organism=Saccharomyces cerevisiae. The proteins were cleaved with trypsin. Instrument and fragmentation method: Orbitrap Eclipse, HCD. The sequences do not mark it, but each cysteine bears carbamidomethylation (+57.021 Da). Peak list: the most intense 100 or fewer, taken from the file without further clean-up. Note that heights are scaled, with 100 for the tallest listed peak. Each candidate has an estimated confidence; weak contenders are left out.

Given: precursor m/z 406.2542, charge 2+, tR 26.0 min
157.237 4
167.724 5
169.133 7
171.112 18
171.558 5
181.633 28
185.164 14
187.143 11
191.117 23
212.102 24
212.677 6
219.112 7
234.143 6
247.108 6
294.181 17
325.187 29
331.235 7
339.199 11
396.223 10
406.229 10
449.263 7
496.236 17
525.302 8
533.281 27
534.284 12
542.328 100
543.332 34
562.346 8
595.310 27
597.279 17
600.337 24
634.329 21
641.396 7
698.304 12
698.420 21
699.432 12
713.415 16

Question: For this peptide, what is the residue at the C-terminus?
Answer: Lysine, K.

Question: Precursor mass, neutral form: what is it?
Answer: 810.494 Da, where the mass equals 2 times (m/z − 1.00728).

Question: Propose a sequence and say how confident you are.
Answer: LGVPNIAK [0.98]

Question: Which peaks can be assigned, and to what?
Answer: [(331.235, "y3 +IAK"), (542.328, "y5 +PN"), (641.396, "y6 +V"), (698.420, "y7 +G"), (171.112, "b2 +LG"), (525.302, "y5-NH3"), (325.187, "int PNI"), (396.223, "int PNIA"), (543.332, "y5 isotope")]

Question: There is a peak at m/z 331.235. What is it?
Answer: The peak at m/z 331.235 is assigned to y3, which represents the last 3 residues (IAK), charge 1+.

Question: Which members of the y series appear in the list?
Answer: y3, y5, y6 and y7.

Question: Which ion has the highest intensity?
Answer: What appears at m/z 542.328 is y5, namely the last 5 residues (PNIAK), charge 1+.

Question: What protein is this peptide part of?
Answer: Serine/threonine-protein kinase HAL5 (HAL5, P38970), residues 84 to 91.